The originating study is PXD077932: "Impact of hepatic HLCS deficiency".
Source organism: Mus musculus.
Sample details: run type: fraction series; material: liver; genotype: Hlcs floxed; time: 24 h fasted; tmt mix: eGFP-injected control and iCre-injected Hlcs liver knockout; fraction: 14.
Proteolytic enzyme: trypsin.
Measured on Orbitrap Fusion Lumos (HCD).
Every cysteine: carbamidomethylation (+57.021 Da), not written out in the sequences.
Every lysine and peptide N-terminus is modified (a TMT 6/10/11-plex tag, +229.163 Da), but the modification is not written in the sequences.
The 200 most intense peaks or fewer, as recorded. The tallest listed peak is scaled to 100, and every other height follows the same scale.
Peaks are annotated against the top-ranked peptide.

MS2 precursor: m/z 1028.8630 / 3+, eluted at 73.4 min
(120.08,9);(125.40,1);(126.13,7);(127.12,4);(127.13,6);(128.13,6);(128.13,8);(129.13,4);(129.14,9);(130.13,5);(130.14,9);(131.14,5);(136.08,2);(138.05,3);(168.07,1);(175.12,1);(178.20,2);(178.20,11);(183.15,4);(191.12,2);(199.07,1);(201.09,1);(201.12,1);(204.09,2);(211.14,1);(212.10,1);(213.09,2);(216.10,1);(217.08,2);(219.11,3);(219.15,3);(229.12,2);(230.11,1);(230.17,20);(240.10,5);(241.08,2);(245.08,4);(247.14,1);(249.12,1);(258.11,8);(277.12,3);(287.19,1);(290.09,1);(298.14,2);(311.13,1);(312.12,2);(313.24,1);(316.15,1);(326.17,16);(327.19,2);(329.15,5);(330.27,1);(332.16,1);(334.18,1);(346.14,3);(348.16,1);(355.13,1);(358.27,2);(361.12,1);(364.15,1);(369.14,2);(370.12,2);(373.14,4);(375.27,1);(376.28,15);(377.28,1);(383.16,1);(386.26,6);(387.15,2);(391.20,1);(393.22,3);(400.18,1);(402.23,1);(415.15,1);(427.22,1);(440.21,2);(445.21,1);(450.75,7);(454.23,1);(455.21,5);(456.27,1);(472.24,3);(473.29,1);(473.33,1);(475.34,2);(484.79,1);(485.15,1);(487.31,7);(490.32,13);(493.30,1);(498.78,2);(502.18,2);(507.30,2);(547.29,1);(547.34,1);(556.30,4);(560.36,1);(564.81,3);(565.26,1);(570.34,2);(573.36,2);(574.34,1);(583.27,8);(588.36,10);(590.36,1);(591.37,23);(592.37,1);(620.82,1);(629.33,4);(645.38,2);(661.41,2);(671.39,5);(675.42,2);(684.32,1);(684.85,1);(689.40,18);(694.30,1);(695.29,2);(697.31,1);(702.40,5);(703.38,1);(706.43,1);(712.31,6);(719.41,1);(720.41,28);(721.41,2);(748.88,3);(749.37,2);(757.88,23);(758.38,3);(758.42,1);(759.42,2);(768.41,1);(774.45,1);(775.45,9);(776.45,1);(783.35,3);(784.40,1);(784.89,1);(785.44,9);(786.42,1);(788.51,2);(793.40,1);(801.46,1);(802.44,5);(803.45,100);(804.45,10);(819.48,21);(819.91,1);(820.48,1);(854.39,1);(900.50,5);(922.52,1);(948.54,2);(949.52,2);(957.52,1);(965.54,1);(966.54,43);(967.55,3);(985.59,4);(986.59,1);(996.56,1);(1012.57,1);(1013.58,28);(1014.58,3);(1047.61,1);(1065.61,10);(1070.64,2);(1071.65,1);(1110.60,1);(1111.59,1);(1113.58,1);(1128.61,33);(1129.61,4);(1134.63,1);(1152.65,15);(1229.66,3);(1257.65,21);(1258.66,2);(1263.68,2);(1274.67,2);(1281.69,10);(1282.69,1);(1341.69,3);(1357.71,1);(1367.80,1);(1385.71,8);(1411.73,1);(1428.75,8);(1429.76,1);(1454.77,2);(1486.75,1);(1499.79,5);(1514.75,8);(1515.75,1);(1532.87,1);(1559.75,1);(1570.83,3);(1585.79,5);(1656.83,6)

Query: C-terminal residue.
Lysine (K).

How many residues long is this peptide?
24 amino acid residues.

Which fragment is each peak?
376.28 → y1 +K
490.32 → y2 +N
591.37 → y3 +T
720.41 → y4 +E
819.48 → y5 +V
966.54 → y6 +F
1065.61 → y7 +V
1152.65 → y8 +S
1281.69 → y9 +E
1428.75 → y10 +F
1499.79 → y11 +A
1570.83 → y12 +A
287.19 → b1 +G
386.26 → b2 +V
487.31 → b3 +T
588.36 → b4 +T
689.40 → b5 +T
803.45 → b6 +N
900.50 → b7 +P
1013.58 → b8 +L
1128.61 → b9 +D
1257.65 → b10 +E
1385.71 → b11 +Q
1514.75 → b12 +E
1585.79 → b13 +A
1656.83 → b14 +A
473.29 → y2-NH3
573.36 → y3-H2O
574.34 → y3-NH3
702.40 → y4-H2O
703.38 → y4-NH3
801.46 → y5-H2O
802.44 → y5-NH3
948.54 → y6-H2O
949.52 → y6-NH3
1047.61 → y7-H2O
1134.63 → y8-H2O
1263.68 → y9-H2O
1411.73 → y10-NH3
570.34 → b4-H2O
671.39 → b5-H2O
785.44 → b6-H2O
786.42 → b6-NH3
996.56 → b8-NH3
1110.60 → b9-H2O
1111.59 → b9-NH3
358.27 → a2
560.36 → a4
661.41 → a5
775.45 → a6
985.59 → a8
1229.66 → a10
1357.71 → a11
1486.75 → a12
183.15 → internal PL-CO
191.12 → internal AF-CO
199.07 → internal ES-H2O
201.09 → internal EA
201.12 → internal VT
211.14 → internal PL
212.10 → internal NP
216.10 → internal TN
217.08 → internal ES
219.11 → internal AF
219.15 → internal VF-CO
229.12 → internal LD
230.11 → internal EQ-CO
240.10 → internal EQ-H2O
245.08 → internal DE
247.14 → internal VF
249.12 → internal FE-CO
258.11 → internal EQ
277.12 → internal FE
298.14 → internal ESV-H2O
311.13 → internal QEA-H2O
316.15 → internal ESV
326.17 → internal PLD
329.15 → internal QEA
334.18 → internal SVF
346.14 → internal FES-H2O
348.16 → internal AFE
355.13 → internal DEQ-H2O
364.15 → internal FES
369.14 → internal EQE-H2O
373.14 → internal DEQ
387.15 → internal EQE
400.18 → internal QEAA
440.21 → internal NPLD
455.21 → internal PLDE
502.18 → internal DEQE
583.27 → internal PLDEQ
712.31 → internal PLDEQE
120.08 → imm. F
230.17 → cleaved tag
126.13 → reporter ion
127.12 → reporter ion
127.13 → reporter ion
128.13 → reporter ion
128.13 → reporter ion
129.13 → reporter ion
129.14 → reporter ion
130.13 → reporter ion
130.14 → reporter ion
131.14 → reporter ion
377.28 → y1 M+1
592.37 → y3 M+1
721.41 → y4 M+1
776.45 → a6 M+1
804.45 → b6 M+1
820.48 → y5 M+1
967.55 → y6 M+1
986.59 → a8 M+1
1014.58 → b8 M+1
1129.61 → b9 M+1
1258.66 → b10 M+1
1282.69 → y9 M+1
1429.76 → y10 M+1
1515.75 → b12 M+1

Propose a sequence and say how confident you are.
{"GVTTTNPLDEQEAAFESVFVETNK": "99%"}

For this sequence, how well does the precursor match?
Taking 1028.8641 as the calculated m/z, the error equals -1.1 ppm.

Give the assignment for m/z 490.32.
What appears at m/z 490.32 is y2, namely the last 2 residues (NK), charge 1+.

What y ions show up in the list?
y1, y2, y3, y4, y5, y6, y7, y8, y9, y10, y11 and y12.

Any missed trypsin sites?
No site was missed.